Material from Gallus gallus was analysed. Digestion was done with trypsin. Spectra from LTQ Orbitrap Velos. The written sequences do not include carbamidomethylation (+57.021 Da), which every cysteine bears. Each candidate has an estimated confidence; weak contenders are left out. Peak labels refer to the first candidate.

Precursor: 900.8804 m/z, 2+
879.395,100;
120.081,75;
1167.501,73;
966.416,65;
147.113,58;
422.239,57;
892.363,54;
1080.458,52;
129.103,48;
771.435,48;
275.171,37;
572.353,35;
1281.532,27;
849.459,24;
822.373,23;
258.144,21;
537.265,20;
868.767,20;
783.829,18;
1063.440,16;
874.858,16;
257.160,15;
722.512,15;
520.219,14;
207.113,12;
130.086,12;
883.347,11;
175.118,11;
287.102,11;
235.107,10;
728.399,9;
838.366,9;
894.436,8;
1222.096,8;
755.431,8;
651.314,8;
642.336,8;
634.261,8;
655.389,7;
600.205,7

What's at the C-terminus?
It is lysine (K).

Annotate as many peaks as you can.
F immonium at 120.08 | y1-H2O at 129.10 | y1-NH3 at 130.09 | y1 at 147.11 | a2 at 207.11 | b2 at 235.11 | y2-H2O at 257.16 | y2-NH3 at 258.14 | y2 at 275.17 | y3 at 422.24 | b5 at 520.22 | y4 at 537.27 | b6 at 634.26 | y5 at 651.31 | y15++ at 783.83 | y7 at 822.37 | y8 at 879.40 | precursor-NH3++ at 892.36 | y9 at 966.42 | y10-NH3 at 1063.44 | y10 at 1080.46 | y11 at 1167.50 | y12 at 1281.53

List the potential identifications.
FSGNNNSNSGGNNDFQK, probability 99%